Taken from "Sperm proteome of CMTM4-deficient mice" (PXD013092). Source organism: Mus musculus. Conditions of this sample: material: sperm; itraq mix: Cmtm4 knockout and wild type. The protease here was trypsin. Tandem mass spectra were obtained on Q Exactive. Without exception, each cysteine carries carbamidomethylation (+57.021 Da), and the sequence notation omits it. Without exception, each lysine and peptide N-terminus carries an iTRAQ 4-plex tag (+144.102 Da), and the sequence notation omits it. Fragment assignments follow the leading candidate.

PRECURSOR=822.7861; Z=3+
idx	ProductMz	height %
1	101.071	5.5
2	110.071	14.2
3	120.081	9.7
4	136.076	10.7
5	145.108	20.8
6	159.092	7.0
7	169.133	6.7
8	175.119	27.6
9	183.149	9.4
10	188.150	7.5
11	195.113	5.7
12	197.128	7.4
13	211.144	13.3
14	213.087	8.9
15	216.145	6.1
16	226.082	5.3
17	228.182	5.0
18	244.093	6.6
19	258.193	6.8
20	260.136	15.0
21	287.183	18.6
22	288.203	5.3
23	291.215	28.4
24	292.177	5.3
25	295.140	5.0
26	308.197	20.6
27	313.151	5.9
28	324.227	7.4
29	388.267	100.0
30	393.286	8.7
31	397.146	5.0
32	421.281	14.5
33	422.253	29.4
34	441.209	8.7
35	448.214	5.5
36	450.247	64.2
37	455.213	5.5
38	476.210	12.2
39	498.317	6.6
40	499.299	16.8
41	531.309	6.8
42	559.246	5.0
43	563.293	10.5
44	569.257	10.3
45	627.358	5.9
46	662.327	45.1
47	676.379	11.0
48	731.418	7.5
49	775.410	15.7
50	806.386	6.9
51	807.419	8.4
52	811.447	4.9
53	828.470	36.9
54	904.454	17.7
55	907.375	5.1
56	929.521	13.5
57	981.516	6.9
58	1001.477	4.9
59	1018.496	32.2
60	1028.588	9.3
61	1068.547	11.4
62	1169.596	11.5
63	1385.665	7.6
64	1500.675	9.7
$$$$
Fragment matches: 291.215 (y1 +K) | 388.267 (y2 +P) | 731.418 (y5 +SQQ) | 828.470 (y6 +P) | 929.521 (y7 +T) | 1028.588 (y8 +V) | 216.145 (b1 +A) | 287.183 (b2 +A) | 450.247 (b3 +Y) | 662.327 (b5 +PD) | 775.410 (b6 +L) | 904.454 (b7 +E) | 1018.496 (b8 +N) | 498.317 (y3-18) | 499.299 (y3-17) | 627.358 (y4-17) | 811.447 (y6-17) | 1001.477 (b8-17) | 188.150 (a1) | 422.253 (a3) | 183.149 (PL-28 internal) | 195.113 (PP internal) | 211.144 (PL internal) | 213.087 (PD internal) | 226.082 (EN-18 internal) | 244.093 (EN internal) | 295.140 (PSQ-18 internal) | 308.197 (PPL internal) | 313.151 (PSQ internal) | 324.227 (PLI internal) | 421.281 (PPLI internal) | 441.209 (PSQQ internal) | 455.213 (PDLE internal) | 569.257 (PDLEN internal) | 101.071 (immonium Q) | 136.076 (immonium Y) | 145.108 (intact tag)
Candidates, best first: {"AAYPDLENPPLIVTPSQQPK": "99%"}
Chemical formula: C107[13C]6H180N26[15N]2O33; Calculated monoisotopic mass: 2465.3410 Da; Share of listed intensity explained: 72%; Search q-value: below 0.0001; Precursor neutral mass: 2465.336 Da